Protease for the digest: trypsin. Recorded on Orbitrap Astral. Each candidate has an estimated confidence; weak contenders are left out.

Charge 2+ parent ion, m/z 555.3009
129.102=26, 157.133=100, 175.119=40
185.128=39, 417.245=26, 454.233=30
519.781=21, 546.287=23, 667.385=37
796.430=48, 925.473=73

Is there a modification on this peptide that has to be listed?
No.

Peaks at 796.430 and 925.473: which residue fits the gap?
The gap amounts to 129.043; the matching residue is glutamate (E) at residue mass 129.043.

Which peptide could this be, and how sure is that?
ALEELHLER
Match confidence: secure, 99%

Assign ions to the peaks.
157.133 → a2
175.119 → y1
185.128 → b2
417.245 → y3
454.233 → y7-H2O++
519.781 → y8++
667.385 → y5
796.430 → y6
925.473 → y7

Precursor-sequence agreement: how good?
The theoretical value, m/z 555.3011, yields a relative error of -0.4 ppm.

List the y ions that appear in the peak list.
y1, y3, y5, y6, y7 and y8.